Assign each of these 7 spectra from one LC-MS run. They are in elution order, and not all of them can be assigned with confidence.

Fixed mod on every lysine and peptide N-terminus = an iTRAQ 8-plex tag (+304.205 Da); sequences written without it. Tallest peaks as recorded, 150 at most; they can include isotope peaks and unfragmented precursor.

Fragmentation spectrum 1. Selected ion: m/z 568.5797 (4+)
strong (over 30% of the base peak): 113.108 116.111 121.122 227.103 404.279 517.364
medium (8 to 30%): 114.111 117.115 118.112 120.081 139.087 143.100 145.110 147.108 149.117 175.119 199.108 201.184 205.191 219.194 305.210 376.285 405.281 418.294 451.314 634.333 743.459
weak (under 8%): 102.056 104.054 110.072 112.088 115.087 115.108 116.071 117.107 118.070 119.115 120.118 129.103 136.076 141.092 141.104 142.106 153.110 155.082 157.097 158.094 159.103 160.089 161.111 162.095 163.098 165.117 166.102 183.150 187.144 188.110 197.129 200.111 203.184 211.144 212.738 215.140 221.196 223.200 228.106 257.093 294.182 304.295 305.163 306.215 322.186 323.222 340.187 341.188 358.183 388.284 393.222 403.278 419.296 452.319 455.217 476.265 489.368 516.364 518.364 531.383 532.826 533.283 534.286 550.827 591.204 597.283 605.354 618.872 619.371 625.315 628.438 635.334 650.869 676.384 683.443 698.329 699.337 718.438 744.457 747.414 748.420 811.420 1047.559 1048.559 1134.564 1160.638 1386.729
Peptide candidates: {"VIPELN[Deamidated]GKLTGM[Oxidation]AFR": "90%"}
Fragment annotation: 102.056 [Imm-E], 104.054 [Imm-M], 112.088 [Imm-R-17], 113.108 [tag reporter], 114.111 [tag reporter], 115.108 [tag reporter], 116.111 [tag reporter], 117.107 [tag reporter], 117.115 [tag reporter], 118.112 [tag reporter], 119.115 [tag reporter], 120.118 [tag reporter], 121.122 [tag reporter], 158.094 [y1-17], 175.119 [y1], 305.163 [y2-17], 305.210 [whole tag], 306.215 [whole tag M+1], 322.186 [y2], 340.187 [internal IPE], 341.188 [internal IPE M+1], 376.285 [a1], 393.222 [y3], 404.279 [b1], 405.281 [b1 M+1], 455.217 [internal PELN[Deamidated]], 476.265 [y4-64], 489.368 [a2], 517.364 [b2], 518.364 [b2 M+1], 533.283 [y5-64], 534.286 [y5-64 M+1], 597.283 [y5], 605.354 [internal N[Deamidated]GK], 618.872 [y9-64(2+)], 619.371 [y9-64(2+) M+1], 634.333 [y6-64], 635.334 [y6-64 M+1], 650.869 [y9(2+)], 698.329 [y6], 699.337 [y6 M+1], 718.438 [internal LN[Deamidated]GK], 743.459 [b4], 744.457 [b4 M+1], 747.414 [y7-64], 748.420 [y7-64 M+1], 811.420 [y7]

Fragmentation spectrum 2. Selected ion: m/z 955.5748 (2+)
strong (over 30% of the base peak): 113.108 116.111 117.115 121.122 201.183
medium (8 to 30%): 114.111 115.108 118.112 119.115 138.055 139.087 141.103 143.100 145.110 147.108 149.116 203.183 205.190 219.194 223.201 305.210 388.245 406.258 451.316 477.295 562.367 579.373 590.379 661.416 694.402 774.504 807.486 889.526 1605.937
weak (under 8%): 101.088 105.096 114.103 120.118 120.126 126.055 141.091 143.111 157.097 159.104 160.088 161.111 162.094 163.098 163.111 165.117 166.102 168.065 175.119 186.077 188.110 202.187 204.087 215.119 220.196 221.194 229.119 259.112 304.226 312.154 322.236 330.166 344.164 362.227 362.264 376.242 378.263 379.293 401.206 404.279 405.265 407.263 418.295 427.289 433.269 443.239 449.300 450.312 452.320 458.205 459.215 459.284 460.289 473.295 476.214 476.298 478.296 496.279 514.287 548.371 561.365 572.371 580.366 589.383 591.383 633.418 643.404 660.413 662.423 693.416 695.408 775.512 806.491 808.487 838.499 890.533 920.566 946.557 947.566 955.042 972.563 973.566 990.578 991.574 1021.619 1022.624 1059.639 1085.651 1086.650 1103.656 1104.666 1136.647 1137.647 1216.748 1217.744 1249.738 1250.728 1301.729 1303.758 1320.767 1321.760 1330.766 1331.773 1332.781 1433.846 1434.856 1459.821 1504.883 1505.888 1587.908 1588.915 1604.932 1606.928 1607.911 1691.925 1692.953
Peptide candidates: {"TAIAIDTIIN[Deamidated]QK": "99%"}
Fragment annotation: 113.108 [tag reporter], 114.103 [tag reporter], 114.111 [tag reporter], 115.108 [tag reporter], 116.111 [tag reporter], 117.115 [tag reporter], 118.112 [tag reporter], 119.115 [tag reporter], 120.118 [tag reporter], 121.122 [tag reporter], 229.119 [internal ID], 305.210 [whole tag], 312.154 [internal IDT-18], 330.166 [internal IDT], 378.263 [a1], 406.258 [b1], 407.263 [b1 M+1], 449.300 [a2], 451.316 [y1], 452.320 [y1 M+1], 459.284 [b2-18], 460.289 [b2-18 M+1], 477.295 [b2], 478.296 [b2 M+1], 561.365 [y2-18], 572.371 [b3-18], 579.373 [y2], 590.379 [b3], 591.383 [b3 M+1], 633.418 [a4], 643.404 [b4-18], 661.416 [b4], 662.423 [b4 M+1], 694.402 [y3], 695.408 [y3 M+1], 774.504 [b5], 775.512 [b5 M+1], 807.486 [y4], 808.487 [y4 M+1], 889.526 [b6], 890.533 [b6 M+1], 920.566 [y5], 946.557 [precursor-18(2+)], 972.563 [b7-18], 973.566 [b7-18 M+1], 990.578 [b7], 991.574 [b7 M+1], 1021.619 [y6], 1022.624 [y6 M+1], 1085.651 [b8-18], 1086.650 [b8-18 M+1], 1103.656 [b8], 1104.666 [b8 M+1], 1136.647 [y7], 1137.647 [y7 M+1], 1216.748 [b9], 1217.744 [b9 M+1], 1249.738 [y8], 1320.767 [y9], 1321.760 [y9 M+1], 1331.773 [b10], 1332.781 [b10 M+1], 1433.846 [y10], 1434.856 [y10 M+1], 1459.821 [b11], 1504.883 [y11], 1505.888 [y11 M+1]

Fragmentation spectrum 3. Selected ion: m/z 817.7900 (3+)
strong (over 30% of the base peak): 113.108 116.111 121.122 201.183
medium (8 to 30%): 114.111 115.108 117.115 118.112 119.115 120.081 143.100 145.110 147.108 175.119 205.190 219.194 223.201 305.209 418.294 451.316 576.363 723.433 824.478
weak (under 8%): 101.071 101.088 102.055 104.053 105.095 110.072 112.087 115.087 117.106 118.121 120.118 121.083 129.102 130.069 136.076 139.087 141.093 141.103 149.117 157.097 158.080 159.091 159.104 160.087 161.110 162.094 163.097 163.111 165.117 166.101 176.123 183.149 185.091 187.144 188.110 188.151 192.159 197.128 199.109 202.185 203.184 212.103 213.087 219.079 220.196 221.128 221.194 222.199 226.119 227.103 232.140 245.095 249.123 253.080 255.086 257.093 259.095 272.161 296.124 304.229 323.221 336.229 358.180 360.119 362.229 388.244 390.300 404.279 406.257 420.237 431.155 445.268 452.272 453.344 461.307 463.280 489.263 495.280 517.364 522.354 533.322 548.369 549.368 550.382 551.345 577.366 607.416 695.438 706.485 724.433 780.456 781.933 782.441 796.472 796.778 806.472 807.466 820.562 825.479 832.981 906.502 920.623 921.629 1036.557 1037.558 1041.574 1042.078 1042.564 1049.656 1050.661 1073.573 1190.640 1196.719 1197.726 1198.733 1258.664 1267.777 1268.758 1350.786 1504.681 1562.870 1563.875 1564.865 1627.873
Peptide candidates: {"TGLFTPDM[Oxidation]AFETIVKR isolated at M+1": "99%"}
Fragment annotation: 102.055 [Imm-E], 104.053 [Imm-M], 112.087 [Imm-R-17], 113.108 [tag reporter], 114.111 [tag reporter], 115.108 [tag reporter], 116.111 [tag reporter], 117.106 [tag reporter], 117.115 [tag reporter], 118.112 [tag reporter], 118.121 [tag reporter], 119.115 [tag reporter], 120.118 [tag reporter], 121.122 [tag reporter], 175.119 [y1], 176.123 [y1 M+1], 305.209 [whole tag], 360.119 [internal PDM[Oxidation]], 406.257 [b1], 431.155 [internal PDM[Oxidation]A], 445.268 [b2-18], 463.280 [b2], 548.369 [a3], 549.368 [a3 M+1], 576.363 [b3], 577.366 [b3 M+1], 607.416 [y2], 695.438 [a4], 706.485 [y3], 723.433 [b4], 724.433 [b4 M+1], 806.472 [b5-18], 824.478 [b5], 825.479 [b5 M+1], 920.623 [y5], 921.629 [y5 M+1], 1036.557 [b7], 1037.558 [b7 M+1], 1049.656 [y6], 1050.661 [y6 M+1], 1196.719 [y7], 1197.726 [y7 M+1], 1198.733 [y7 M+2], 1562.870 [y11-64], 1563.875 [y11-64 M+1], 1564.865 [y11-64 M+2]

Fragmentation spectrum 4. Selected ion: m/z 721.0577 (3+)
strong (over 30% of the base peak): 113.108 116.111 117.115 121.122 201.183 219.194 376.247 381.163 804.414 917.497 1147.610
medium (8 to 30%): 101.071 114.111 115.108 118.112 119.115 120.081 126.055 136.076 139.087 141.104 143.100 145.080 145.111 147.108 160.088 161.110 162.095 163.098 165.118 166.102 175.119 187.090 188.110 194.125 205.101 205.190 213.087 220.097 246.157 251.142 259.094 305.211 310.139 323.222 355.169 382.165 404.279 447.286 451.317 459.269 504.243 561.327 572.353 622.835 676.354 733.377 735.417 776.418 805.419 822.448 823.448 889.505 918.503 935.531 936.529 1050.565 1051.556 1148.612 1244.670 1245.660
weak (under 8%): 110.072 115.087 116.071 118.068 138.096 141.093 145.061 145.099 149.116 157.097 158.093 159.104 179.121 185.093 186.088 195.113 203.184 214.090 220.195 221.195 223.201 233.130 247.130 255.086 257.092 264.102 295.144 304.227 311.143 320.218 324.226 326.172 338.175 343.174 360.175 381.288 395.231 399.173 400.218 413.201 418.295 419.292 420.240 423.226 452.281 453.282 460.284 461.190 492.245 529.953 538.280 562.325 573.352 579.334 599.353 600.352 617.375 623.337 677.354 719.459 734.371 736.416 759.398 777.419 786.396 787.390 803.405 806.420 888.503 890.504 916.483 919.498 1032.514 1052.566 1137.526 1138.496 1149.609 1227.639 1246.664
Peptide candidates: {"AANN[Deamidated]GALPPDLSYIVNAR": "99%"}
Fragment annotation: 113.108 [tag reporter], 114.111 [tag reporter], 115.108 [tag reporter], 116.111 [tag reporter], 117.115 [tag reporter], 118.112 [tag reporter], 119.115 [tag reporter], 121.122 [tag reporter], 136.076 [Imm-Y], 158.093 [y1-17], 175.119 [y1], 246.157 [y2], 305.211 [whole tag], 310.139 [internal PPD], 311.143 [internal PPD M+1], 326.172 [internal PDL], 343.174 [y3-17], 376.247 [b1], 413.201 [internal PDLS], 419.292 [a2], 423.226 [internal LPPD], 447.286 [b2], 459.269 [y4], 561.327 [b3], 562.325 [b3 M+1], 572.353 [y5], 573.352 [y5 M+1], 622.835 [y11(2+)], 623.337 [y11(2+) M+1], 676.354 [b4], 677.354 [b4 M+1], 733.377 [b5], 735.417 [y6], 736.416 [y6 M+1], 776.418 [a6], 777.419 [a6 M+1], 786.396 [b6-18], 787.390 [b6-17], 804.414 [b6], 805.419 [b6 M+1], 806.420 [b6 M+2], 822.448 [y7], 823.448 [y7 M+1], 889.505 [a7], 890.504 [a7 M+1], 917.497 [b7], 918.503 [b7 M+1], 919.498 [b7 M+2], 935.531 [y8], 936.529 [y8 M+1], 1050.565 [y9], 1147.610 [y10], 1148.612 [y10 M+1], 1149.609 [y10 M+2], 1227.639 [y11-17], 1244.670 [y11]

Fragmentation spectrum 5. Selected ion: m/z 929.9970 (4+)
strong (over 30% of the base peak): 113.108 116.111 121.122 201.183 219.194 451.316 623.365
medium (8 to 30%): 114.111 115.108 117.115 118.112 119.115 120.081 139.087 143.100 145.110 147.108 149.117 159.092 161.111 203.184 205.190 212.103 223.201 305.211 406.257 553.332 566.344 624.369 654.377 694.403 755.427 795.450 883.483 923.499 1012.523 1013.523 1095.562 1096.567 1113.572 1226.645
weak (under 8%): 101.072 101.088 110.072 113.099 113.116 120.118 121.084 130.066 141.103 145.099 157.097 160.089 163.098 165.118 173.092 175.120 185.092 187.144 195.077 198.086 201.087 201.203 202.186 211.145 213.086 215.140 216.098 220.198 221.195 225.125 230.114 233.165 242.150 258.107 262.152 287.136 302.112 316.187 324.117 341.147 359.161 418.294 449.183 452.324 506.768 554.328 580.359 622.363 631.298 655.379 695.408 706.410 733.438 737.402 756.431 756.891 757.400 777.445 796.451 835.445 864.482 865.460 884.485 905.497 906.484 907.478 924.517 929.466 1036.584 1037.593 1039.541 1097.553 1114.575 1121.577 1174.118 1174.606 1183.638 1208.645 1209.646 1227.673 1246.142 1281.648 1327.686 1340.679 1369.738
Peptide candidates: {"TFTTQETITNAESAKDWFLQTAGDK isolated at M+1": "98%"}
Fragment annotation: 101.072 [Imm-Q], 113.108 [tag reporter], 113.116 [tag reporter], 114.111 [tag reporter], 115.108 [tag reporter], 116.111 [tag reporter], 117.115 [tag reporter], 118.112 [tag reporter], 119.115 [tag reporter], 120.118 [tag reporter], 121.122 [tag reporter], 145.099 [internal TA-28], 159.092 [Imm-W], 173.092 [internal TA], 187.144 [internal TI-28], 198.086 [internal TN-18], 201.087 [internal AE], 212.103 [internal TQ-18], 215.140 [internal TI], 216.098 [internal TN], 230.114 [internal TQ], 242.150 [internal LQ], 258.107 [internal QE], 287.136 [internal TNA], 302.112 [internal DW], 305.211 [whole tag], 316.187 [internal TIT], 406.257 [b1], 449.183 [internal DWF], 451.316 [y1], 452.324 [y1 M+1], 553.332 [b2], 566.344 [y2], 623.365 [y3], 624.369 [y3 M+1], 654.377 [b3], 655.379 [b3 M+1], 694.403 [y4], 695.408 [y4 M+1], 737.402 [b4-18], 755.427 [b4], 756.431 [b4 M+1], 777.445 [y5-18], 795.450 [y5], 796.451 [y5 M+1], 865.460 [b5-18], 883.483 [b5], 884.485 [b5 M+1], 905.497 [y6-18], 906.484 [y6-17], 923.499 [y6], 1012.523 [b6], 1013.523 [b6 M+1], 1036.584 [y7], 1037.593 [y7 M+1], 1095.562 [b7-18], 1096.567 [b7-18 M+1], 1113.572 [b7], 1114.575 [b7 M+1], 1174.118 [b16(2+)], 1183.638 [y8], 1208.645 [b8-18], 1209.646 [b8-18 M+1], 1226.645 [b8], 1327.686 [b9], 1340.679 [b18(2+)], 1369.738 [y9]

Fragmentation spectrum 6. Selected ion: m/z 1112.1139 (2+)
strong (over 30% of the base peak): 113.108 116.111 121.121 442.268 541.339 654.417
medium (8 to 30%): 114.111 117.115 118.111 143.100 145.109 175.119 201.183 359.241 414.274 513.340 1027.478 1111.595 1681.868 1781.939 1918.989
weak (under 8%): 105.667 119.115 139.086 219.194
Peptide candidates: {"HVLVILTDMSSYAEALR isolated at M+1": "90%"}
Fragment annotation: 113.108 [tag reporter], 114.111 [tag reporter], 116.111 [tag reporter], 117.115 [tag reporter], 118.111 [tag reporter], 119.115 [tag reporter], 121.121 [tag reporter], 175.119 [y1], 359.241 [y3], 414.274 [a1], 442.268 [b1], 513.340 [a2], 541.339 [b2], 654.417 [b3], 1027.478 [y9], 1111.595 [precursor(2+)], 1681.868 [y15]

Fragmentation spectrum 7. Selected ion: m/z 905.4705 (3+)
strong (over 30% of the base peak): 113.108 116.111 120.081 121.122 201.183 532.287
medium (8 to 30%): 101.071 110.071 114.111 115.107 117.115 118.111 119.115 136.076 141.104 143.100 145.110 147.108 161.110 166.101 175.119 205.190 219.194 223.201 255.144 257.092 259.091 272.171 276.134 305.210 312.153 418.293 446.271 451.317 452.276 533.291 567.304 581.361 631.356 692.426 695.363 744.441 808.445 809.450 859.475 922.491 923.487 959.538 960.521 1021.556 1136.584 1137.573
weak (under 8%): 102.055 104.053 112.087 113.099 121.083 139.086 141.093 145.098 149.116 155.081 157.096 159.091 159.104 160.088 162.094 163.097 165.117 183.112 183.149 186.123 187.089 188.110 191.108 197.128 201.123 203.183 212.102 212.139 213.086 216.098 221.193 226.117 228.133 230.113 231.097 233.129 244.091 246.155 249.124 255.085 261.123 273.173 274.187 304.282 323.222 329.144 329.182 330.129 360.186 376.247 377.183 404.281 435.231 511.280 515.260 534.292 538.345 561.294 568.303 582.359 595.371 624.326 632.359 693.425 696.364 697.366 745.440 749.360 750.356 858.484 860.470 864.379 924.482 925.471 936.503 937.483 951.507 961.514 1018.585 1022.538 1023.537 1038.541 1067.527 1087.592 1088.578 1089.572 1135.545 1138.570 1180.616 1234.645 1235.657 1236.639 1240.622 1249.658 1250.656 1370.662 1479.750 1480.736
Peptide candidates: {"FDGALNVDLTEFQTN[Deamidated]LVPYPR": "15%", "FDGALNVDLTEFQTNLVPYPR isolated at M+1": "15%", "FDGALNVDLTEFQ[Deamidated]TNLVPYPR": "10%"}
Fragment annotation (best match): 101.071 [Imm-Q], 102.055 [Imm-E], 112.087 [Imm-R-17], 113.108 [tag reporter], 114.111 [tag reporter], 115.107 [tag reporter], 116.111 [tag reporter], 117.115 [tag reporter], 118.111 [tag reporter], 119.115 [tag reporter], 121.122 [tag reporter], 136.076 [Imm-Y], 175.119 [y1], 244.091 [internal DGA], 255.144 [y2-17], 272.171 [y2], 273.173 [y2 M+1], 305.210 [whole tag], 329.144 [internal NVD], 377.183 [internal FQT], 435.231 [y3], 452.276 [b1], 515.260 [y4-17], 532.287 [y4], 533.291 [y4 M+1], 534.292 [y4 M+2], 567.304 [b2], 568.303 [b2 M+1], 624.326 [b3], 631.356 [y5], 632.359 [y5 M+1], 695.363 [b4], 696.364 [b4 M+1], 697.366 [b4 M+2], 744.441 [y6], 745.440 [y6 M+1], 808.445 [b5], 809.450 [b5 M+1], 859.475 [y7], 922.491 [b6], 923.487 [b6 M+1], 960.521 [y8], 1021.556 [b7], 1088.578 [y9], 1089.572 [y9 M+1], 1136.584 [b8], 1235.657 [y10], 1249.658 [b9], 1250.656 [b9 M+1], 1479.750 [b11]

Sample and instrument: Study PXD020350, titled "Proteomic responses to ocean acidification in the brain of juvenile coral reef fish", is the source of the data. The sample was obtained from Acanthochromis polyacanthus. Conditions of this sample: material: whole brain; time: juvenile, 5 weeks old; extract: protein, tryptic peptides, SCX fractionated; mixed channels: control and elevated CO2 (short-term, long-term, inter-generational) for sensitive and tolerant parental phenotypes. Proteolytic enzyme: trypsin. Acquired on Q Exactive HF.